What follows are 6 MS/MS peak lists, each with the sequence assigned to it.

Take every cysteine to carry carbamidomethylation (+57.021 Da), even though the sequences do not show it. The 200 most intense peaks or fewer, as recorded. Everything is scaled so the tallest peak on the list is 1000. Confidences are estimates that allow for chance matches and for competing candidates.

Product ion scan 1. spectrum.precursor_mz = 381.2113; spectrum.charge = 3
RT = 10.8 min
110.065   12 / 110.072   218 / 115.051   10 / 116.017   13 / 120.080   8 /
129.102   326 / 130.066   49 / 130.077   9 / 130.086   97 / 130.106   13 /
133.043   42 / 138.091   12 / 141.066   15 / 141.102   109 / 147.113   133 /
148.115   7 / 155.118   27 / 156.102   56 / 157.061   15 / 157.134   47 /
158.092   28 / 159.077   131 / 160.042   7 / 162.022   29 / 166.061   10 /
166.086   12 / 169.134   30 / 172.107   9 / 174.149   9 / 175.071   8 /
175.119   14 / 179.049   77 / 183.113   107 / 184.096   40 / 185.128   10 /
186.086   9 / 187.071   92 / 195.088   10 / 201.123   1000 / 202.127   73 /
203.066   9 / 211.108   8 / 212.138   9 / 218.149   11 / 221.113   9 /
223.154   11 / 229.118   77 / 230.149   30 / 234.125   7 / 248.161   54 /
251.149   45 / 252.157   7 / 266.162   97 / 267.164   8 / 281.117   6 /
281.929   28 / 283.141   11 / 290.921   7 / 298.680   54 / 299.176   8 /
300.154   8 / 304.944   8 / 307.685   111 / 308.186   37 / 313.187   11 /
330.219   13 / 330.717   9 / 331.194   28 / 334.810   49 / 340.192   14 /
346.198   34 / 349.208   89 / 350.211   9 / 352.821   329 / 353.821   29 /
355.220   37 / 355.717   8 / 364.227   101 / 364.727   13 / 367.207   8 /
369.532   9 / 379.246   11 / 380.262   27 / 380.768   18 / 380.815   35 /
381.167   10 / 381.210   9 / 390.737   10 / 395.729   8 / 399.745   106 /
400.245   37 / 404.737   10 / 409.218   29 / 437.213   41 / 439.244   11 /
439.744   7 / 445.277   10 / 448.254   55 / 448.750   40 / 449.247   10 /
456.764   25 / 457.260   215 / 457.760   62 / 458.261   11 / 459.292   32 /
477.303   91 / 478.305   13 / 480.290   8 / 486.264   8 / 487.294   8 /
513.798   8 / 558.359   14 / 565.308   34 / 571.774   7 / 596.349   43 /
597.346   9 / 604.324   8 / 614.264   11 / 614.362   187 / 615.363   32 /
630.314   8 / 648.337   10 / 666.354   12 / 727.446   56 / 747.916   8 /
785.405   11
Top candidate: DLN(+0.98)ALHKTTK
ID confidence: high
Other contenders: -
Molecular formula: C49H84N14O17; Mass error: -1.6 ppm; Residues whose order the peaks leave open: none
Explained peaks:
110.072,H immonium
129.102,y1-18
130.086,y1-17
147.113,y1
148.115,y1 iso1
157.134,int. AL-28
159.077,int. N(+0.98)A-28
185.128,int. AL
187.071,int. N(+0.98)A
201.123,a2
202.127,a2 iso1
211.108,b2-18
223.154,int. LH-28
229.118,b2
230.149,y2-18
248.161,y2
251.149,int. LH
266.162,int. HK
267.164,int. HK iso1
298.680,y5-18^2+
300.154,int. LN(+0.98)A
307.685,y5^2+
308.186,y5^2+ iso1
331.194,y3-18
349.208,y3
350.211,y3 iso1
355.220,y6-18^2+
355.717,y6-17^2+
364.227,y6^2+
364.727,y6^2+ iso1
367.207,int. HKT
379.246,int. LHK
381.210,precursor^3+
390.737,y7-18^2+
399.745,y7^2+
400.245,y7^2+ iso1
437.213,int. N(+0.98)ALH
448.254,y8-18^2+
448.750,y8-17^2+
449.247,y8-17^2+ iso1
457.260,y8^2+
457.760,y8^2+ iso1
458.261,y8^2+ iso2
459.292,y4-18
477.303,y4
478.305,y4 iso1
480.290,int. LHKT
513.798,y9^2+
596.349,y5-18
614.362,y5
615.363,y5 iso1
727.446,y6

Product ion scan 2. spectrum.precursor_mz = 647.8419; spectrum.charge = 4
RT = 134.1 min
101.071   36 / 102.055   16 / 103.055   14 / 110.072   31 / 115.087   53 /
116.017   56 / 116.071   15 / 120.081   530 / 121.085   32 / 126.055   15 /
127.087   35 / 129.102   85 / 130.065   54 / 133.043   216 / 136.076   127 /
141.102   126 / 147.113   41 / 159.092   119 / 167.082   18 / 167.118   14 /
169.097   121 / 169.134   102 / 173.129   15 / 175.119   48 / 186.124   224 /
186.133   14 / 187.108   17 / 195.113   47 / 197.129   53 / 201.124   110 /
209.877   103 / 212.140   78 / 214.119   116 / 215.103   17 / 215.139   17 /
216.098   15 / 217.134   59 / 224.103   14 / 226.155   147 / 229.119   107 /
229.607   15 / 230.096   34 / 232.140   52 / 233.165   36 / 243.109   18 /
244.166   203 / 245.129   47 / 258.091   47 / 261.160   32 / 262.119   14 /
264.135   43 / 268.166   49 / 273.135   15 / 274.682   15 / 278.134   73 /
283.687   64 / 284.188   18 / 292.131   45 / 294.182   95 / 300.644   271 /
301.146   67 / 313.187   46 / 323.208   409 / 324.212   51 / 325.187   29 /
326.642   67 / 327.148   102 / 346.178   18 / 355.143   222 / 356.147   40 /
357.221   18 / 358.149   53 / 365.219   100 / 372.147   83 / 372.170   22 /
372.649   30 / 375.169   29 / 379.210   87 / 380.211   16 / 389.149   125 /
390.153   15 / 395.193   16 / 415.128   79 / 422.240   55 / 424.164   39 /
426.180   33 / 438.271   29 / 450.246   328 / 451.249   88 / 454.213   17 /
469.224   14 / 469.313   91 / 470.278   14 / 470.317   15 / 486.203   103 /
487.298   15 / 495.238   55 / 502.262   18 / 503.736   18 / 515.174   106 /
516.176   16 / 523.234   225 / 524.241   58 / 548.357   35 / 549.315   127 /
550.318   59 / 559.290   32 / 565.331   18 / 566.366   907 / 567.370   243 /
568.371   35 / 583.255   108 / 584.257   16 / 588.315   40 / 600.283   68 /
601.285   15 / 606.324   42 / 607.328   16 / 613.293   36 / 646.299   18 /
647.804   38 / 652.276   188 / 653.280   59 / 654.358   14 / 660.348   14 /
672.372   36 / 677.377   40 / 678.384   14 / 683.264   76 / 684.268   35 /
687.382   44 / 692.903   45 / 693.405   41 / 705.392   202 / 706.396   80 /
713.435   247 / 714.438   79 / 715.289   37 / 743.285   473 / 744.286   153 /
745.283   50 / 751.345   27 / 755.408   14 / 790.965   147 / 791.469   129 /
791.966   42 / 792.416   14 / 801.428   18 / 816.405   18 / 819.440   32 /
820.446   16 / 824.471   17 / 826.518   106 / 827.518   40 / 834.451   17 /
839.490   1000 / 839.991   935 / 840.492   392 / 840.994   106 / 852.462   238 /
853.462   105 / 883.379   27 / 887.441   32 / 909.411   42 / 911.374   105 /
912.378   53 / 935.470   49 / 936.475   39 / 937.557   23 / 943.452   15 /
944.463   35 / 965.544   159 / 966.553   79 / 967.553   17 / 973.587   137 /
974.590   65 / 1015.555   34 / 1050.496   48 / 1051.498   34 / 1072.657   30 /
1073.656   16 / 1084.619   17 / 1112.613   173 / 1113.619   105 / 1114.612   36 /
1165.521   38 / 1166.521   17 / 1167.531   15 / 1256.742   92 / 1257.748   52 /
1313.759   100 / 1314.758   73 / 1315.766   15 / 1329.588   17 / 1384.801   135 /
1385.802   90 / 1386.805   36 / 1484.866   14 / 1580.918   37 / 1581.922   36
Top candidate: VECPPCPAPPVAGPSVFLFPPKPK
ID confidence: high
Other contenders: -
Molecular formula: C122H186N28O30S2; Mass error: +2.1 ppm; Residues whose order the peaks leave open: V1-E2, P7-A8, P10-V11, P14-S15, P21-K22
Explained peaks:
102.055,E immonium
120.081,F immonium
121.085,F immonium iso1
129.102,y1-18
133.043,C(cam) immonium
141.102,int. PA-28
147.113,y1
167.118,int. PP-28
169.097,int. PA
169.134,int. PV-28
187.108,int. SV
195.113,int. PP
197.129,int. PV
201.124,a2
217.134,int. FP-28
226.155,y2-18
229.119,b2
230.096,int. CP-28
233.165,int. FL-28
244.166,y2
245.129,int. FP
258.091,int. CP
261.160,int. FL
268.166,int. PVA
283.687,y5^2+
284.188,y5^2+ iso1
294.182,int. PPV
323.208,int. PPK
324.212,int. PPK iso1
325.187,int. PVAG
355.143,int. CPP
356.147,int. CPP iso1
357.221,y6^2+
365.219,int. APPV
389.149,b3
390.153,b3 iso1
422.240,int. PPVAG
426.180,int. PCPA
469.313,y4
470.278,int. FPPK
470.317,y4 iso1
486.203,b4
487.298,y8^2+
515.174,int. CPPC
516.176,int. CPPC iso1
523.234,int. PPCPA
524.241,int. PPCPA iso1
566.366,y5
567.370,y5 iso1
568.371,y5 iso2
583.255,b5
584.257,b5 iso1
692.903,y13^2+
693.405,y13^2+ iso1
713.435,y6
714.438,y6 iso1
715.289,a6
743.285,b6
744.286,b6 iso1
745.283,b6 iso2
790.965,y15^2+
791.469,y15^2+ iso1
791.966,y15^2+ iso2
826.518,y7
827.518,y7 iso1
839.490,y16^2+
839.991,y16^2+ iso1
840.492,y16^2+ iso2
840.994,y16^2+ iso3
883.379,a8
911.374,b8
912.378,b8 iso1
973.587,y8
974.590,y8 iso1
1072.657,y9
1073.656,y9 iso1
1256.742,y11
1257.748,y11 iso1
1313.759,y12
1314.758,y12 iso1
1315.766,y12 iso2
1384.801,y13
1385.802,y13 iso1
1386.805,y13 iso2
1580.918,y15
1581.922,y15 iso1

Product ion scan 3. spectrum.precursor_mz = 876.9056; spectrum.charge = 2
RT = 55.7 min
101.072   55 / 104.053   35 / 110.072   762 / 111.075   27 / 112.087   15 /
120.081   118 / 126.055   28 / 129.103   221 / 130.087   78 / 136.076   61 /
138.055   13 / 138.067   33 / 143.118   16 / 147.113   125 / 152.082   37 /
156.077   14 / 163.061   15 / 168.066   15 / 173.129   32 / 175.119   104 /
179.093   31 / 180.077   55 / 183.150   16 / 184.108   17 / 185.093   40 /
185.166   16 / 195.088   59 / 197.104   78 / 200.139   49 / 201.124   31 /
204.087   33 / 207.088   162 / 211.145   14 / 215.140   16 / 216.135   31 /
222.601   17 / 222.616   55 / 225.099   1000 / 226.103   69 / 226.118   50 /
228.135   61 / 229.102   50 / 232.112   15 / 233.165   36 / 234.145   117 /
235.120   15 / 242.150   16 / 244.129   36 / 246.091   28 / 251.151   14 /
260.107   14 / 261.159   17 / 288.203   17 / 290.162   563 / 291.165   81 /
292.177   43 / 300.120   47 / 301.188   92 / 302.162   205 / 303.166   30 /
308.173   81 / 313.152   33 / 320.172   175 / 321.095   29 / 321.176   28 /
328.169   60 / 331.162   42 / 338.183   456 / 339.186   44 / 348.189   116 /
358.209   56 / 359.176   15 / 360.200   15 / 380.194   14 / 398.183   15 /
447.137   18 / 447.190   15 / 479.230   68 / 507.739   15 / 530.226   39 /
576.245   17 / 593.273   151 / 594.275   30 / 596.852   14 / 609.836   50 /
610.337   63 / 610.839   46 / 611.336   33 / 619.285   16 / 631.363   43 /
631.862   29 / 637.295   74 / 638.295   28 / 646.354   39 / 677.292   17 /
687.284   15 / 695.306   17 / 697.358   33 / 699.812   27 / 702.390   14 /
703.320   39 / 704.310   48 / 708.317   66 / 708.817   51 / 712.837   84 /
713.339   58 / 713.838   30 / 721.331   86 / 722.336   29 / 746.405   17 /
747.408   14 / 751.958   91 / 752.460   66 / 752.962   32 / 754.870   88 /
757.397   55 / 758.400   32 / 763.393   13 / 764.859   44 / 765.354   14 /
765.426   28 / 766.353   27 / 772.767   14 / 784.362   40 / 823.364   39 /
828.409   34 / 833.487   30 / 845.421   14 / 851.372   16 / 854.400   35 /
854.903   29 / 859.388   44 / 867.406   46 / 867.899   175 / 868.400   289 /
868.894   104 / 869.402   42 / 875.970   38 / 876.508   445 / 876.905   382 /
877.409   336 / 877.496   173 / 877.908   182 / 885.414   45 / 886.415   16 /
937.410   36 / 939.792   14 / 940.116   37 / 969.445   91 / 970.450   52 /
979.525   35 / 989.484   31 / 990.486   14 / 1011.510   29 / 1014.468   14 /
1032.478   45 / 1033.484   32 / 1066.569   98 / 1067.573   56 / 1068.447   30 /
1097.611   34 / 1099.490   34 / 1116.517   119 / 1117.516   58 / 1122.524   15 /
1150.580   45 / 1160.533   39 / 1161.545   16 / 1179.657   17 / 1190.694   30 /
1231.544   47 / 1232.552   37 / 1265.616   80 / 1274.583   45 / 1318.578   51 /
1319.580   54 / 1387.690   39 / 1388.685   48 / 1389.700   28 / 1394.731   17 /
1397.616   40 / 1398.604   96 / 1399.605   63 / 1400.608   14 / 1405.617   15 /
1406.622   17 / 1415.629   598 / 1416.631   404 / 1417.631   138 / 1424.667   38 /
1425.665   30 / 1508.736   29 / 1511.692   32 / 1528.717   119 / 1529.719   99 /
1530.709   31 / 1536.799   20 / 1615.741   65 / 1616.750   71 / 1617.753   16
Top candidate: HSLPSDFTFQNMNSK
ID confidence: high
Other contenders: -
Molecular formula: C76H113N21O25S; Mass error: +1.7 ppm; Residues whose order the peaks leave open: none
Explained peaks:
101.072,Q immonium
104.053,M immonium
110.072,H immonium
111.075,H immonium iso1
120.081,F immonium
129.103,y1-18
130.087,y1-17
147.113,y1
173.129,int. SL-28
183.150,int. LP-28
185.093,int. PS
197.104,a2
201.124,int. SL
207.088,b2-18
211.145,int. LP
216.135,y2-18
225.099,b2
226.103,b2 iso1
234.145,y2
246.091,int. NM
300.120,int. PSD
320.172,b3-18
321.176,b3-18 iso1
331.162,y3-17
338.183,b3
339.186,b3 iso1
348.189,y3
447.190,int. PSDF
479.230,y4
507.739,b9-18^2+
576.245,y5-17
593.273,y5
594.275,y5 iso1
619.285,b6-18
637.295,b6
638.295,b6 iso1
695.306,int. PSDFTF
699.812,y12-17^2+
703.320,b12^2+
704.310,y6-17
708.317,y12^2+
708.817,y12^2+ iso1
721.331,y6
722.336,y6 iso1
764.859,y13^2+
765.354,y13^2+ iso1
766.353,b7-18
784.362,b7
851.372,y7-17
867.406,b8-18
867.899,precursor-18^2+
868.400,y7
869.402,y7 iso1
876.905,precursor^2+
877.409,precursor^2+ iso1
877.908,precursor^2+ iso2
885.414,b8
886.415,b8 iso1
969.445,y8
970.450,y8 iso1
1014.468,b9-18
1032.478,b9
1033.484,b9 iso1
1099.490,y9-17
1116.517,y9
1117.516,y9 iso1
1160.533,b10
1161.545,b10 iso1
1231.544,y10
1232.552,y10 iso1
1274.583,b11
1318.578,y11
1319.580,y11 iso1
1397.616,y12-18
1398.604,y12-17
1399.605,y12-17 iso1
1400.608,y12-17 iso2
1405.617,b12
1406.622,b12 iso1
1415.629,y12
1416.631,y12 iso1
1417.631,y12 iso2
1511.692,y13-17
1528.717,y13
1529.719,y13 iso1
1530.709,y13 iso2
1615.741,y14
1616.750,y14 iso1
1617.753,y14 iso2

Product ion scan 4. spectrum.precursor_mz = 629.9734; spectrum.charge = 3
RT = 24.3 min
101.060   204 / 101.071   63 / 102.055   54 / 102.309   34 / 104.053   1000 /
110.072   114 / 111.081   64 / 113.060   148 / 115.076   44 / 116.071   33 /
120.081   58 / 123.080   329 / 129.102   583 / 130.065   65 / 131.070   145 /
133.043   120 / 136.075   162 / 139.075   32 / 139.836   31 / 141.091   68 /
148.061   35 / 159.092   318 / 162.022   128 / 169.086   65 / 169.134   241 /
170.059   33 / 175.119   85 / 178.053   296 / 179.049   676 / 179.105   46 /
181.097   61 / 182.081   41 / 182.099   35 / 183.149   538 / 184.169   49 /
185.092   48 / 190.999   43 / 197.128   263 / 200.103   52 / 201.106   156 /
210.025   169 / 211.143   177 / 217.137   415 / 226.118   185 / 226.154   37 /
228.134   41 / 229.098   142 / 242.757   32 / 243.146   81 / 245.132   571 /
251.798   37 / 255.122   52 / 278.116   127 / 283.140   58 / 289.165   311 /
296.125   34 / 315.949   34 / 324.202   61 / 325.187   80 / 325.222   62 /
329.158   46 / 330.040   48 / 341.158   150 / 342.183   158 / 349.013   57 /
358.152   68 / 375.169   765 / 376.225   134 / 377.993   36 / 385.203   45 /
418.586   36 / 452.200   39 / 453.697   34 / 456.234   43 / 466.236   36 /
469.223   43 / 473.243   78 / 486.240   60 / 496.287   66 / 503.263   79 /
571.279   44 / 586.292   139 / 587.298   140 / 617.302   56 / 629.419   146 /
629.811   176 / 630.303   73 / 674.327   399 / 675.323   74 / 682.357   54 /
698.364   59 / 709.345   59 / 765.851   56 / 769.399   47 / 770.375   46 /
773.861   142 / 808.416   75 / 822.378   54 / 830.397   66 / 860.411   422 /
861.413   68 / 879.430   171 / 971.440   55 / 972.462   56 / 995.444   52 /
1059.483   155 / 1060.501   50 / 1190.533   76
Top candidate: MPINNKMAQWGNKPVC
ID confidence: high
Other contenders: -
Molecular formula: C81H130N24O22S3; Mass error: +1.6 ppm; Residues whose order the peaks leave open: N5-K6, A8-Q9
Explained peaks:
101.071,Q immonium
104.053,M immonium
133.043,C(cam) immonium
159.092,W immonium
179.049,y1
201.106,a2
229.098,b2
278.116,y2
325.187,int. PIN
325.222,int. KPV
329.158,y6-17^2+
342.183,b3
358.152,int. WGN
375.169,y3
456.234,b4
486.240,y4-17
503.263,y4
586.292,y15^3+
617.302,y5
674.327,y6
698.364,b6
773.861,y13^2+
830.397,y14^2+
860.411,y7
861.413,y7 iso1
971.440,y8-17
1059.483,y9
1190.533,y10

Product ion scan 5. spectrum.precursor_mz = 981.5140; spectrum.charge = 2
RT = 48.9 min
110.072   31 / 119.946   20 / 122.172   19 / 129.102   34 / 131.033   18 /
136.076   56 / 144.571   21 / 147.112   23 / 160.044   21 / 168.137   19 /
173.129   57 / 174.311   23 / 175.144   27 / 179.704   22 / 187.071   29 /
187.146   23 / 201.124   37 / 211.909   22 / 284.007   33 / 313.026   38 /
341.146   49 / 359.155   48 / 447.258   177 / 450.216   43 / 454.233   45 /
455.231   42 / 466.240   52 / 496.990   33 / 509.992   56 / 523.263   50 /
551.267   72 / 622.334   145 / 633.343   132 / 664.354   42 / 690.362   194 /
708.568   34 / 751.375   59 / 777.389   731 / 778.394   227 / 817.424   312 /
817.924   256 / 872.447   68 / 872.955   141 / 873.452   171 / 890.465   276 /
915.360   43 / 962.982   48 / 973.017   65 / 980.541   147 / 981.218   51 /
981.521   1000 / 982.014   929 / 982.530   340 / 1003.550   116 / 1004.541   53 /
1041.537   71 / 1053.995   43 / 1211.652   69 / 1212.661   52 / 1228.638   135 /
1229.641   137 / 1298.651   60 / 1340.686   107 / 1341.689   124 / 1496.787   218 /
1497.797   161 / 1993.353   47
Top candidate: TVQHGVEGLTYLLTESSK
ID confidence: high
Other contenders: -
Molecular formula: C86H140N22O30; Mass error: +1.5 ppm; Residues whose order the peaks leave open: T1-V2, G8-L9, T10-L12, E15-S17
Explained peaks:
110.072,H immonium
129.102,y1-18
136.076,Y immonium
147.112,y1
173.129,a2
201.124,b2
450.216,y4
466.240,b4
523.263,b5
551.267,y5
622.334,b6
664.354,y6
751.375,b7
817.424,y15^2+
817.924,y15^2+ iso1
872.447,y16-18^2+
872.955,y16-17^2+
873.452,y16-17^2+ iso1
973.017,precursor-17^2+
1041.537,y9
1211.652,y11
1212.661,y11 iso1
1298.651,b12
1340.686,y12
1341.689,y12 iso1
1496.787,y14
1497.797,y14 iso1

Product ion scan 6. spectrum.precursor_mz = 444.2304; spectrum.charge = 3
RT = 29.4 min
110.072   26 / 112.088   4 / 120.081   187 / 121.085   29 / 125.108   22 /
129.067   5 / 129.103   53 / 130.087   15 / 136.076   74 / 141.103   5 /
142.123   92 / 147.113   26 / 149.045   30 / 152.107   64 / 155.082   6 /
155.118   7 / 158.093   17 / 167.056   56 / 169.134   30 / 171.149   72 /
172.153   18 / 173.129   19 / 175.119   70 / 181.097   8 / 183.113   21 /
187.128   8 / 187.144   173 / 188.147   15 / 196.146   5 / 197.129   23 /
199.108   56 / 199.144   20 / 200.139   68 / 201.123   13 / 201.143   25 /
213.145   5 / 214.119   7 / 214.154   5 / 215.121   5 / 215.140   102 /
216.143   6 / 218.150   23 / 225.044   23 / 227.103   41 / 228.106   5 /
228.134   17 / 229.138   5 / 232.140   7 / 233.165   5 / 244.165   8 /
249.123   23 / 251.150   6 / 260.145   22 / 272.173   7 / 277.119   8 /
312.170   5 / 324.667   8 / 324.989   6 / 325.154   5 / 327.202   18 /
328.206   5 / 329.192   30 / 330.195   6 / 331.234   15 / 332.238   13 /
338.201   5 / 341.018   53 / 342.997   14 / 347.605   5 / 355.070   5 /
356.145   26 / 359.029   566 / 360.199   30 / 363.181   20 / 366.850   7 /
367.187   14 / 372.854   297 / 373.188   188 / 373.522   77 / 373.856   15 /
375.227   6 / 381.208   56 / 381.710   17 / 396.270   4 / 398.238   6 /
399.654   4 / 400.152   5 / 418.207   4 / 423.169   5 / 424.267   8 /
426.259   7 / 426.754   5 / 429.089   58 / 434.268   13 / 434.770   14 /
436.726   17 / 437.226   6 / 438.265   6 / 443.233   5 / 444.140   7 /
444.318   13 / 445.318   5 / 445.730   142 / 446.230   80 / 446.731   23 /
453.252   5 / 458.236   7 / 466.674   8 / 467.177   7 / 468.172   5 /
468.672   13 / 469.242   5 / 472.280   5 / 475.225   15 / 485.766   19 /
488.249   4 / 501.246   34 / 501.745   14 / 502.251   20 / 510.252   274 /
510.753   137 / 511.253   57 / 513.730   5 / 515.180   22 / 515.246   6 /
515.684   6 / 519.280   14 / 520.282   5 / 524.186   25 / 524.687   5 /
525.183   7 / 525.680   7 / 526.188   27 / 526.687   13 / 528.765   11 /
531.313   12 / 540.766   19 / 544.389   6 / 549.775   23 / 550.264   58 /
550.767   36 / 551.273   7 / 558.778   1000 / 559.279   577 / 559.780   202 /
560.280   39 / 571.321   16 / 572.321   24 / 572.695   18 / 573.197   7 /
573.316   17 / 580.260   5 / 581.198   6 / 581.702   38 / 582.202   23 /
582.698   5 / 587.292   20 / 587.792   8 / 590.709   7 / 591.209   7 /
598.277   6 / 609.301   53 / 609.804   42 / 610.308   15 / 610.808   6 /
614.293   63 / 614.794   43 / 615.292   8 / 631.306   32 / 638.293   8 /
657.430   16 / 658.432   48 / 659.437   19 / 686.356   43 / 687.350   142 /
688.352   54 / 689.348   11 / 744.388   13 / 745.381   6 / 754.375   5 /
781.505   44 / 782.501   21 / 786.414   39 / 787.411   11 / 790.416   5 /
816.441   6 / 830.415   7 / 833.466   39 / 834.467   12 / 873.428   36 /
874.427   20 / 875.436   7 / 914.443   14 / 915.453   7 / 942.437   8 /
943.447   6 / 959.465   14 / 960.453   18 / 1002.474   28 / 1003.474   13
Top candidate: LTPEEIERMVN
ID confidence: fairly high
Other contenders: -
Molecular formula: C56H95N15O20S; Mass error: +7.1 ppm; Residues whose order the peaks leave open: M9-N11
Explained peaks:
112.088,R-17 immonium
187.144,a2
188.147,a2 iso1
197.129,b2-18
215.140,b2
216.143,b2 iso1
260.145,y4^2+
324.667,y5^2+
363.181,y3
372.854,y9^3+
373.188,y9^3+ iso1
373.522,y9^3+ iso2
373.856,y9^3+ iso3
381.208,y6^2+
381.710,y6^2+ iso1
436.726,y7-18^2+
437.226,y7-18^2+ iso1
501.246,y8-18^2+
501.745,y8-18^2+ iso1
510.252,y8^2+
510.753,y8^2+ iso1
511.253,y8^2+ iso2
519.280,y4
520.282,y4 iso1
549.775,y9-18^2+
550.264,y9-17^2+
550.767,y9-17^2+ iso1
551.273,y9-17^2+ iso2
558.778,y9^2+
559.279,y9^2+ iso1
559.780,y9^2+ iso2
560.280,y9^2+ iso3
598.277,int. PEEIE
609.301,y10^2+
609.804,y10^2+ iso1
610.308,y10^2+ iso2
610.808,y10^2+ iso3
631.306,y5-17
744.388,y6-17
873.428,y7-17
874.427,y7-17 iso1
875.436,y7-17 iso2
1002.474,y8-17
1003.474,y8-17 iso1

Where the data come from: The sample comes from Homo sapiens. The peptide ions were fragmented by HCD.